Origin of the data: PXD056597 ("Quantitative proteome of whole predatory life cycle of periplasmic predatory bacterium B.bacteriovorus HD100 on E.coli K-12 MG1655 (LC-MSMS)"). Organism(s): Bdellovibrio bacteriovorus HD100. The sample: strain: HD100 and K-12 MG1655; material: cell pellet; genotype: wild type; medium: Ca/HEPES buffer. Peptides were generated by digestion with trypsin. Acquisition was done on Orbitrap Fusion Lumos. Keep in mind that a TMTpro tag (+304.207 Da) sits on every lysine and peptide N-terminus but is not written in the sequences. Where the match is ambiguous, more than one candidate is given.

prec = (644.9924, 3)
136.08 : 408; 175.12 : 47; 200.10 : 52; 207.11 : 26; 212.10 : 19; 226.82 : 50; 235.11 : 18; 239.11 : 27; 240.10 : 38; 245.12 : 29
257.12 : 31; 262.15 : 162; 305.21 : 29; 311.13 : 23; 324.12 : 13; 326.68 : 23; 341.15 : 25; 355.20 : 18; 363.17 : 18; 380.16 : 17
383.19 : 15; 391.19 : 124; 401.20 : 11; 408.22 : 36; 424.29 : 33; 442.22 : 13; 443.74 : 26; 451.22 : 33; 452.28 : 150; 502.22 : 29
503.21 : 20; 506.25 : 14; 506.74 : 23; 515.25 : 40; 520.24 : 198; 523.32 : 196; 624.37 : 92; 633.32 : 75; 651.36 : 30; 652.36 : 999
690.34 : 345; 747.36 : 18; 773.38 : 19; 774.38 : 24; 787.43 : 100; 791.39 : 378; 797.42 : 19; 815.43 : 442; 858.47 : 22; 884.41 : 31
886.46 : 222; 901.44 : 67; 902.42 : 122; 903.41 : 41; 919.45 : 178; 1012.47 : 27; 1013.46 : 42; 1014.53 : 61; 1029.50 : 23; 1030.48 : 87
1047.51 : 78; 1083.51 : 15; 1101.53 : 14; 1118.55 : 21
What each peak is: {"y1 +R": 175.12, "y2 +S": 262.15, "y3 +E": 391.19, "y4 +E": 520.24, "y5 +I": 633.32, "y6 +G": 690.34, "y7 +T": 791.39, "y8 +Q": 919.45, "y9 +Q": 1047.51, "y10 +A": 1118.55, "b1 +F": 452.28, "b2 +A": 523.32, "b3 +E": 652.36, "b4 +Y": 815.43, "b5 +A": 886.46, "y2-NH3": 245.12, "y4-H2O": 502.22, "y4-NH3": 503.21, "y7-H2O": 773.38, "y8-H2O": 901.44, "y8-NH3": 902.42, "y8-H2O^2+": 451.22, "y9-H2O": 1029.50, "y9-NH3": 1030.48, "y9-H2O^2+": 515.25, "y10-NH3": 1101.53, "b4-H2O": 797.42, "a1": 424.29, "a3": 624.37, "a4": 787.43, "a5": 858.47, "int. AQ": 200.10, "int. YA-CO": 207.11, "int. YA": 235.11, "int. QQ": 257.12, "int. YAQ": 363.17, "int. TGIE": 401.20, "imm(Y)": 136.08, "intact tag": 305.21}
Match: FAEYAQQTGIEESR
Match confidence: secure, 99%
Alternative assignments: none
Molecular formula: C78[13C]7H130N20[15N]2O29 | Mass error: +0.2 ppm | Explained intensity: 88% | Backbone bonds with an ion: 13 of 13 | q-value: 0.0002 | Residues whose order the peaks leave open: none